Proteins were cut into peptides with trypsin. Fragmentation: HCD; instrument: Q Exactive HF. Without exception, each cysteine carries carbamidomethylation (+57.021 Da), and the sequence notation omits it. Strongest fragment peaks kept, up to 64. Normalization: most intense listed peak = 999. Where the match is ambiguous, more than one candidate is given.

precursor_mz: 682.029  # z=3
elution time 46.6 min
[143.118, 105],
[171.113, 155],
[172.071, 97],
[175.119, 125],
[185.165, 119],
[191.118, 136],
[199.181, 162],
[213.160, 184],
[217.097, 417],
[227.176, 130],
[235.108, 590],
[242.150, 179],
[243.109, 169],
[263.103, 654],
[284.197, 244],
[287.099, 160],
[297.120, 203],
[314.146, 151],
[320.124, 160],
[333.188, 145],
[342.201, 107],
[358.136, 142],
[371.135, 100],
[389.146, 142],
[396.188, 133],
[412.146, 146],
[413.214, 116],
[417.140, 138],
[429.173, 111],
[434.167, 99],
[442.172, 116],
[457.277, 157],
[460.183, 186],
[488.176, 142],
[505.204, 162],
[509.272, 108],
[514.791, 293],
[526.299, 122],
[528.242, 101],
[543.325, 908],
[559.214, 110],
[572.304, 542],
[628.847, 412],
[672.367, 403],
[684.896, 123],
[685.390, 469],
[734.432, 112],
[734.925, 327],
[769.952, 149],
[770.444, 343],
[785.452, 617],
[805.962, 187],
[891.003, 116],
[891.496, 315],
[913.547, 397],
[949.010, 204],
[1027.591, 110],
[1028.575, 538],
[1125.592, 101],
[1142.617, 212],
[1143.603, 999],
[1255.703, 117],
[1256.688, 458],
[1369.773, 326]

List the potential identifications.
* FDGNAAVLLN[Deamidated]N[Deamidated]KLEPIGTR - very high

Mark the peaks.
143.118 internal AV-28, 171.113 internal AV, 172.071 internal GN, 175.119 y1, 185.165 internal VL-28, 199.181 internal LL-28, 213.160 internal VL, 227.176 internal LL, 235.108 a2, 242.150 internal AAV, 243.109 internal GNA, 263.103 b2, 284.197 internal AVL, 287.099 internal DGN, 314.146 internal GNAA, 320.124 b3, 333.188 y3, 342.201 internal LLN[Deamidated], 358.136 internal DGNA, 417.140 b4-17, 434.167 b4, 457.277 y8^2+, 488.176 b5-17, 505.204 b5, 514.791 y9^2+, 526.299 y5-17, 543.325 y5, 559.214 b6-17, 572.304 y10^2+, 628.847 y11^2+, 672.367 y6, 685.390 y12^2+, 734.925 y13^2+, 770.444 y14^2+, 785.452 y7, 805.962 y15^2+, 891.496 y17^2+, 913.547 y8, 949.010 y18^2+, 1028.575 y9, 1125.592 y10-18, 1143.603 y10, 1256.688 y11, 1369.773 y12